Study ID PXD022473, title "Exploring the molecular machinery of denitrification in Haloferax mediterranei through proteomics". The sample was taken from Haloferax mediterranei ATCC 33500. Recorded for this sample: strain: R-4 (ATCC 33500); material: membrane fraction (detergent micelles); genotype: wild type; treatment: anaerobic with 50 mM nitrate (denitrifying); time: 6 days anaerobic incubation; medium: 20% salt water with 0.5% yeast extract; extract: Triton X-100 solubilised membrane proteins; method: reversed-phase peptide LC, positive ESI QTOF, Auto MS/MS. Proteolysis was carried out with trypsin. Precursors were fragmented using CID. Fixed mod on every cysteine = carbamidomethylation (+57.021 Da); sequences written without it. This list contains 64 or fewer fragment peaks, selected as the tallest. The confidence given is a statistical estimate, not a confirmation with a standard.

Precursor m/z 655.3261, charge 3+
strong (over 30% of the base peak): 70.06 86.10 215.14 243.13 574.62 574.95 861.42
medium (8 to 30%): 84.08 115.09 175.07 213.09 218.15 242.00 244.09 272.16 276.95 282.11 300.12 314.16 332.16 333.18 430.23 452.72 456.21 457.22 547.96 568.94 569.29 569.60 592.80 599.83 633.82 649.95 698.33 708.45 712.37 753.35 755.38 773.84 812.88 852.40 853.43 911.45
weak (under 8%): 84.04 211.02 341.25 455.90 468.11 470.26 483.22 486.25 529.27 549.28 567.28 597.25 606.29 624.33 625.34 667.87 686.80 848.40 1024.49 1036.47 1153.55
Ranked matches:
- LEPDSGVIENLTEHPDAK [very strong]
Mods: none; Elemental formula: C84H134N22O32; Share of listed intensity explained: 66%; Bonds covered: 10 of 17; From protein: Dipeptidyl aminopeptidase/acylaminoacyl peptidase (dap2, I3R2R2); Residues: 88-105
Fragment assignments:
- y2, 218.15
- y3, 333.18
- y4, 430.23
- y5, 567.28
- y9, 1024.49
- y10, 1153.55
- y11++, 633.82
- y14++, 755.38
- y15++, 812.88
- y16++, 861.42
- y16+++, 574.62
- b2, 243.13
- b7, 698.33
- y5-H2O, 549.28
- a2, 215.14
- int. PD, 213.09
- int. EN, 244.09
- int. PDSGV, 456.21
- int. IENL, 470.26
- int. PDSGVI, 569.29
- immonium P, 70.06
- immonium E-H2O, 84.04
- immonium K-NH3, 84.08
- immonium L/I, 86.10
- y16+++ M+1, 574.95